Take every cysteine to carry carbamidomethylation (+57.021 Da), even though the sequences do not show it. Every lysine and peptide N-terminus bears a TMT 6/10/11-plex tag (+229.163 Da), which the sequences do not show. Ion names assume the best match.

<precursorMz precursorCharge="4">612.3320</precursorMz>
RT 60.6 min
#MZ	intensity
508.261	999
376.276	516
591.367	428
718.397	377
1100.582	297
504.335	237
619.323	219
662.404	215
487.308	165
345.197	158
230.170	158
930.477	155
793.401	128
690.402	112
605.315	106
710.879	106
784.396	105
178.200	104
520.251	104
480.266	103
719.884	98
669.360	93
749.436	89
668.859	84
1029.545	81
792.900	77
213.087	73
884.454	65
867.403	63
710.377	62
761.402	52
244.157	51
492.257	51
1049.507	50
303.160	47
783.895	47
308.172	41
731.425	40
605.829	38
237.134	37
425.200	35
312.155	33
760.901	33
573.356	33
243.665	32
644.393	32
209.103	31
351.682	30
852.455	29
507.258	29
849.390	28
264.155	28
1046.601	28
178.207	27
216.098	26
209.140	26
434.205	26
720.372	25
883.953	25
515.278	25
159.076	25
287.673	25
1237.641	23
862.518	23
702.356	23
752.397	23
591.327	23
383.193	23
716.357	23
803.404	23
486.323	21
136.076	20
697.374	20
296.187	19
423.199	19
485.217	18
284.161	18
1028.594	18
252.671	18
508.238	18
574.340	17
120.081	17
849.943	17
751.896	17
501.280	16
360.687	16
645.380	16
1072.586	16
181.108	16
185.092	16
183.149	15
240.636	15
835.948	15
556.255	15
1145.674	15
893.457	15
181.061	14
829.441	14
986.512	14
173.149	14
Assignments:
m/z 376.276: y1 +K
m/z 504.335: y2 +Q
m/z 252.671: y2^2+
m/z 591.367: y3 +S
m/z 296.187: y3^2+
m/z 662.404: y4 +A
m/z 749.436: y5 +S
m/z 862.518: y6 +L
m/z 345.197: b1 +D
m/z 508.261: b2 +Y
m/z 605.315: b3 +P
m/z 718.397: b4 +L
m/z 930.477: b6 +PD
m/z 1029.545: b7 +V
m/z 1100.582: b8 +A
m/z 1237.641: b9 +H
m/z 619.323: b9^2+
m/z 668.859: b10^2+ +V
m/z 792.900: b12^2+ +TM[+15.9949]
m/z 486.323: y2-18
m/z 487.308: y2-17
m/z 244.157: y2-17^2+
m/z 573.356: y3-18
m/z 574.340: y3-17
m/z 287.673: y3-17^2+
m/z 644.393: y4-18
m/z 645.380: y4-17
m/z 731.425: y5-18
m/z 1046.601: y8-64
m/z 1145.674: y9-64
m/z 710.377: b11-18^2+
m/z 783.895: b12-18^2+
m/z 883.953: b14-18^2+
m/z 480.266: a2
m/z 690.402: a4
m/z 1072.586: a8
m/z 159.076: internal SA
m/z 181.108: internal AH-28
m/z 185.092: internal PD-28
m/z 209.103: internal AH
m/z 209.140: internal HV-28
m/z 213.087: internal PD
m/z 216.098: internal SQ
m/z 237.134: internal HV
m/z 308.172: internal VAH
m/z 312.155: internal PDV
m/z 383.193: internal PDVA
m/z 423.199: internal DVAH
m/z 485.217: internal HVTM[+15.9949]
m/z 520.251: internal PDVAH
m/z 136.076: Y immonium
m/z 230.170: tag ion
m/z 669.360: b10^2+ M+1
m/z 710.879: b11-18^2+ M+1
m/z 793.401: b12^2+ M+1
Leading candidate: DYPLPDVAHVTM[+15.9949]LSASQK
Confidence: 99%
Modifications: oxidation on M12
Formula: C103[13C]8H178N24[15N]2O33S
Precursor error: +0.4 ppm
Cleavages seen: 15 of 17
Precursor neutral mass: 2445.299 Da

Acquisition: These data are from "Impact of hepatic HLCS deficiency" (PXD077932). Biological source: Mus musculus. enzyme=trypsin. MS/MS on Orbitrap Fusion Lumos, fragmentation by HCD.